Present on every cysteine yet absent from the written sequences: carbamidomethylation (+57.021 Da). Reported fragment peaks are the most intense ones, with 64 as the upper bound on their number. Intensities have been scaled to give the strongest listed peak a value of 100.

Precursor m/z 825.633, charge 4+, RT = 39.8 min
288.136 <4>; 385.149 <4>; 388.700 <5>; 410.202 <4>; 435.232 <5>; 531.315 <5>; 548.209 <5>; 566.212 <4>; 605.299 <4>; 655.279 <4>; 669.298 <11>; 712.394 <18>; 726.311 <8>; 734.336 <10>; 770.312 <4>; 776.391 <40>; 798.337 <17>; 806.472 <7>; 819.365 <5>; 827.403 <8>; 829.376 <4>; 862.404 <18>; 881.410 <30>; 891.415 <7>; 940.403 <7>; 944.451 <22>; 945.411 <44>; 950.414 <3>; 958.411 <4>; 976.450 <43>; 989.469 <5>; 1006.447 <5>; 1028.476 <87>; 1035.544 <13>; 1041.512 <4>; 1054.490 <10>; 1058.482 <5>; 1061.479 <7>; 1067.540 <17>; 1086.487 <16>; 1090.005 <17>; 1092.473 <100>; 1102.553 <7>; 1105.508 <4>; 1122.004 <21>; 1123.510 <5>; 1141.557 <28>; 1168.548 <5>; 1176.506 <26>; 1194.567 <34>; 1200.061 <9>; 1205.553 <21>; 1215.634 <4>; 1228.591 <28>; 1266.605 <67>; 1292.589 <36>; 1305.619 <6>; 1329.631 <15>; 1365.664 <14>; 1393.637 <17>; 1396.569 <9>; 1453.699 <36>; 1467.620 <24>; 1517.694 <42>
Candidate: EFGSYFGIGVAGYPEAHPDSIVDDPEQM(ox)KK, probability 90%
PTMs: oxidation on M28
Elemental formula: C148H215N35O49S
Calculated mass: 3298.5129 Da
Intensity explained: 30%
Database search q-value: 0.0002
Precursor neutral mass: 3298.503 Da
Order not fixed by the main ion series: E1-G3, S4-I8, G12-Y13, P14-H17, P18-D19, S20-I21, P25-K30
What each peak is:
288.136 <4> [?]; 385.149 <4> [?]; 388.700 <5> [y6²⁺]; 410.202 <4> [?]; 435.232 <5> [?]; 531.315 <5> [?]; 548.209 <5> [?]; 566.212 <4> [b5-H2O]; 605.299 <4> [?]; 655.279 <4> [?]; 669.298 <11> [?]; 712.394 <18> [y6-CH4SO]; 726.311 <8> [?]; 734.336 <10> [?]; 770.312 <4> [b7-H2O]; 776.391 <40> [y6]; 798.337 <17> [?]; 806.472 <7> [?]; 819.365 <5> [y14-NH3²⁺]; 827.403 <8> [?]; 829.376 <4> [?]; 862.404 <18> [?]; 881.410 <30> [?]; 891.415 <7> [y7]; 940.403 <7> [b9-H2O]; 944.451 <22> [y17-CH4SO²⁺]; 945.411 <44> [?]; 950.414 <3> [?]; 958.411 <4> [b9]; 976.450 <43> [y17²⁺]; 989.469 <5> [y27³⁺]; 1006.447 <5> [y8]; 1028.476 <87> [?]; 1035.544 <13> [?]; 1041.512 <4> [y9-CH4SO]; 1054.490 <10> [y19-CH4SO²⁺]; 1058.482 <5> [?]; 1061.479 <7> [?]; 1067.540 <17> [?]; 1086.487 <16> [y19²⁺]; 1090.005 <17> [y20-CH4SO²⁺]; 1092.473 <100> [?]; 1102.553 <7> [?]; 1105.508 <4> [y9]; 1122.004 <21> [y20²⁺]; 1123.510 <5> [?]; 1141.557 <28> [?]; 1168.548 <5> [?]; 1176.506 <26> [?]; 1194.567 <34> [?]; 1200.061 <9> [y22²⁺]; 1205.553 <21> [?]; 1215.634 <4> [?]; 1228.591 <28> [?]; 1266.605 <67> [?]; 1292.589 <36> [?]; 1305.619 <6> [y11]; 1329.631 <15> [?]; 1365.664 <14> [?]; 1393.637 <17> [?]; 1396.569 <9> [?]; 1453.699 <36> [y13-CH4SO]; 1467.620 <24> [?]; 1517.694 <42> [y13]

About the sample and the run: The sample analysed here came from Polytomella sp. SAG 198.80. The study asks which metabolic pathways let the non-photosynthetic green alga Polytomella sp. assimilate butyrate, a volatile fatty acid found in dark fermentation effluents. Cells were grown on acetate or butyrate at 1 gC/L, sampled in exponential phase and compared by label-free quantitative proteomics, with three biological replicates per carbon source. Sample conditions: strain: SAG 198.80; material: cells; medium: HAP medium with acetate (1 gC/L); time: exponential growth phase. Digestion protease: trypsin. Instrument of acquisition: Q Exactive HF.